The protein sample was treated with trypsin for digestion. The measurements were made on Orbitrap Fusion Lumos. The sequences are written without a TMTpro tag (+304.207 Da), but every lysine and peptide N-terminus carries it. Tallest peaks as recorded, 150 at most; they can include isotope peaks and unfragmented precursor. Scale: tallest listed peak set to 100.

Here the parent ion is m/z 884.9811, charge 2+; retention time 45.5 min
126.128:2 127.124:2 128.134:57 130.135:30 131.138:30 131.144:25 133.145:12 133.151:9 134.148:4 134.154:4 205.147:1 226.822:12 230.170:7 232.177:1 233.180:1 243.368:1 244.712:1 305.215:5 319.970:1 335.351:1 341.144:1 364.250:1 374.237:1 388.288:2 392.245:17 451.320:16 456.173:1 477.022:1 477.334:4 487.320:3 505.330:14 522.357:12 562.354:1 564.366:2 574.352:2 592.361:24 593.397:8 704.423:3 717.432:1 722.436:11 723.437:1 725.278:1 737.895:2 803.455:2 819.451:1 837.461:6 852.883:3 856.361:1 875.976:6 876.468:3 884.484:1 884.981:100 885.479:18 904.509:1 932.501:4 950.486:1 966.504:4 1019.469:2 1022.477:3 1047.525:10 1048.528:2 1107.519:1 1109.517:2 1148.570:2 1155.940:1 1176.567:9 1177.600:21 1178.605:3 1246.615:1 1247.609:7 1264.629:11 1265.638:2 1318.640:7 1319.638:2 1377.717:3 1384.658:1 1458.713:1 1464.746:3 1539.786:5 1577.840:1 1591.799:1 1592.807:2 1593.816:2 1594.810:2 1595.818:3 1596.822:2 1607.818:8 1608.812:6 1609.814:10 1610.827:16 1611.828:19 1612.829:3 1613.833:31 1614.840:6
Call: SISPNEDEAAK (prob. 0.99)
Molecular formula: C63[13C]14H127N15[15N]4O27
Calculated monoisotopic mass: 1767.9500 Da
Cleavages seen: 9 of 10
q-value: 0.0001
Observed mass: 1767.948 Da
Order not shown by the fragments: P4-N5
Identified fragments: 126.128 reporter ion; 127.124 reporter ion; 128.134 reporter ion; 130.135 reporter ion; 131.138 reporter ion; 131.144 reporter ion; 133.145 reporter ion; 133.151 reporter ion; 134.148 reporter ion; 134.154 reporter ion; 305.215 tag ion; 341.144 int(PNE); 364.250 a1; 392.245 b1; 451.320 y1; 456.173 int(PNED); 477.334 a2; 487.320 b2-H2O; 505.330 b2; 522.357 y2; 564.366 a3; 574.352 b3-H2O; 592.361 b3; 593.397 y3; 704.423 y4-H2O; 722.436 y4; 723.437 y4 M+1; 803.455 b5; 819.451 y5-H2O; 837.461 y5; 875.976 p-H2O^2; 884.981 p^2; 885.479 p^2 M+1; 904.509 a6; 932.501 b6; 966.504 y6; 1047.525 b7; 1048.528 b7 M+1; 1148.570 a8; 1176.567 b8; 1177.600 y8; 1178.605 y8 M+1; 1246.615 y9-H2O; 1247.609 b9; 1264.629 y9; 1265.638 y9 M+1; 1318.640 b10; 1319.638 b10 M+1; 1377.717 y10